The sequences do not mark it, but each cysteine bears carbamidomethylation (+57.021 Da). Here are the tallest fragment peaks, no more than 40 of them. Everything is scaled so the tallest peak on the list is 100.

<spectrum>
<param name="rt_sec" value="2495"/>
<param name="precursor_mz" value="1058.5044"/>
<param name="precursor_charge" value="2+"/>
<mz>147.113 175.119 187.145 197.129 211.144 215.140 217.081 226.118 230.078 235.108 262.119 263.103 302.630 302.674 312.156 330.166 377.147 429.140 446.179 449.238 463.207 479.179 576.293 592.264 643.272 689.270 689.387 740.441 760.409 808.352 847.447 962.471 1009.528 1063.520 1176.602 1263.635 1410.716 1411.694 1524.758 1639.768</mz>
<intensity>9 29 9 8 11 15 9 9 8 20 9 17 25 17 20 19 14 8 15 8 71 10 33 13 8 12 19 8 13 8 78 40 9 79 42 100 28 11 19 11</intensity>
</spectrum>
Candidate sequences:
* LTDFDNFSLTDSALICQR | very high
Calculated monoisotopic mass: 2114.9943 Da
Precursor mass error: -0.0 ppm
Share of listed intensity explained: 86%
Bonds covered: 15 of 17
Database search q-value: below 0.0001
From protein: Galactokinase (EmuJ_001142200, A0A068YNQ2)
Protein positions: 163-180
Protein's organism: Echinococcus multilocularis
Order taken from the database: L1-T2, C16-Q17
Peak labels:
- y1, 175.119
- a2, 187.145
- b2-H2O, 197.129
- b2, 215.140
- int TD, 217.081
- int DN, 230.078
- int FS, 235.108
- int NF, 262.119
- int DF, 263.103
- b3-H2O, 312.156
- b3, 330.166
- int FDN, 377.147
- y3-NH3, 446.179
- int FSLT, 449.238
- y3, 463.207
- int TDFD, 479.179
- y4, 576.293
- b5, 592.264
- b6-NH3, 689.270
- y5, 689.387
- y6, 760.409
- y7, 847.447
- y8, 962.471
- y9, 1063.520
- y10, 1176.602
- y11, 1263.635
- y12, 1410.716
- y13, 1524.758
- y14, 1639.768

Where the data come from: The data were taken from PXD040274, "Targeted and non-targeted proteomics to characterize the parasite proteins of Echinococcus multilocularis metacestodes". Material from Echinococcus multilocularis was analysed. Proteolysis was carried out with trypsin. Which fragmentation method? HCD.